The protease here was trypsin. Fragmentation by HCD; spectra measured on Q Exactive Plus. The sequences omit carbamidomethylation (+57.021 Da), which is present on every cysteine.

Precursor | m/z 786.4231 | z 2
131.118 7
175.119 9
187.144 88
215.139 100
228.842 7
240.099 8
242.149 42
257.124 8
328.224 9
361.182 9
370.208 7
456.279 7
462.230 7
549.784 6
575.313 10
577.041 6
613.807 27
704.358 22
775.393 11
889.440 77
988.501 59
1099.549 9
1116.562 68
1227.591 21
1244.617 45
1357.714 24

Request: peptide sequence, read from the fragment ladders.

The precursor's neutral mass is 1570.832 Da, given m/z 786.4231 and charge 2+.

Starting from water plus a proton (19.018), the y series reads from the C-terminus:
y1 175.119: +156.101 = R
y ion 361.182: +186.063 = tentatively W, or A + D, or E + G, order unknown
y ion 462.230: +101.048 = T
y ion 575.313: +113.083 = L/I
y ion 704.358: +129.045 = E
y ion 775.393: +71.035 = A
y ion 889.440: +114.047 = N
y ion 988.501: +99.061 = V
y ion 1116.562: +128.061 = Q
y ion 1244.617: +128.055 = Q
y ion 1357.714: +113.097 = L/I
Subtract the last y ion from the whole peptide (MH+): 214.12 = tentatively L/I + T, order unknown

b fragments, read from the N-terminus, starting with one proton (1.007):
b2 215.139: +214.132 = tentatively L/I + T, order unknown
b3 328.224: +113.085 = L/I
b4 456.279: +128.055 = Q

Sequence with mass gaps: <gap 214.132>LQQVNAELT<gap 186.063>R. L = Leu or Ile.

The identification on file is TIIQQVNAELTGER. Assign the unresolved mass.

TI weighs 214.132, for the gap of 214.132.
GE weighs 186.064, for the gap of 186.063.
The whole peptide comes to 1570.831 Da, against 1570.832 measured.

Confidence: 0.99
Peak labels:
mz,ion
175.119,y1
361.182,y3
462.230,y4
575.313,y5
704.358,y6
775.393,y7
889.440,y8
988.501,y9
1116.562,y10
1244.617,y11
1357.714,y12
215.139,b2
328.224,b3
456.279,b4
1099.549,y10-NH3
549.784,y10-H2O++
1227.591,y11-NH3
613.807,y11-H2O++
187.144,a2
242.149,int IQ
257.124,int QQ
370.208,int IQQ